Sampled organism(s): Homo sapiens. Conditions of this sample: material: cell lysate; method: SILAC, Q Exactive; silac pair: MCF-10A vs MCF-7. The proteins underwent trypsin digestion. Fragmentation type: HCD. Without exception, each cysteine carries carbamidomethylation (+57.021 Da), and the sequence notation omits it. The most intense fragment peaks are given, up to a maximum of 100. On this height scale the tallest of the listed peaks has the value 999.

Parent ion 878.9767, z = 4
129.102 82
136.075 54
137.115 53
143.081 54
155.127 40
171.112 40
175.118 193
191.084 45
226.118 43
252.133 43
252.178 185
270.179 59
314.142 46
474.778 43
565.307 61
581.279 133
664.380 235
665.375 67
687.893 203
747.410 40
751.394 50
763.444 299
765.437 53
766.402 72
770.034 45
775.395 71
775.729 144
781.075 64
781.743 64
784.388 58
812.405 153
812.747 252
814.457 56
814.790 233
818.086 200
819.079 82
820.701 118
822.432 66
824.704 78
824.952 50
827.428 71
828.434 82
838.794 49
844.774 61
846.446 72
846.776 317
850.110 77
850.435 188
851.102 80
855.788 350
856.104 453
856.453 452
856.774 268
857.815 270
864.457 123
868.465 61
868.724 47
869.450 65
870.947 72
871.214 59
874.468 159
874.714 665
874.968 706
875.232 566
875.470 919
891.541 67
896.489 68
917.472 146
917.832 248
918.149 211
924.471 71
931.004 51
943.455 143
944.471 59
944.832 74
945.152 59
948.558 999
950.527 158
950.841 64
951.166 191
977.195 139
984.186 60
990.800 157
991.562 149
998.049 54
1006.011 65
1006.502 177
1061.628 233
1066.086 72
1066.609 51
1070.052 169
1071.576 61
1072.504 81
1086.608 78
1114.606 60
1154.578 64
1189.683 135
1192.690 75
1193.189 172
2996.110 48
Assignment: SMPIRKDDEVQVVRGHYKGQQIGKVVQVYR
Confidence: 99%
Mods: none
Calculated mass: 3511.8834 Da
Precursor mass error: -1.6 ppm
Bonds covered: 16 of 29
Observed mass: 3511.878 Da
Peak annotations: 175.118 [y1]; 565.307 [y4]; 664.380 [y5]; 763.444 [y6]; 891.541 [y7]; 948.558 [y8]; 474.778 [y8^2]; 1061.628 [y9]; 1189.683 [y10]; 687.893 [y12^2]; 814.457 [y21^3]; 1066.609 [y27^3]; 828.434 [b7]; 943.455 [b8]; 1072.504 [b9]; 827.428 [b14^2]; 924.471 [b16^2]; 1006.011 [b17^2]; 1070.052 [b18^2]; 775.395 [b20^3]; 818.086 [b21^3]; 855.788 [b22^3]; 917.472 [b24^3]; 950.527 [b25^3]; 824.952 [y14-NH3^2]; 191.084 [a2]; 874.468 [prec-H2O^4]; 874.714 [prec-NH3^4]; 314.142 [internal GQQ]; 136.075 [immonium Y]; 775.729 [b20^3 M+1]; 874.968 [prec-NH3^4 M+1]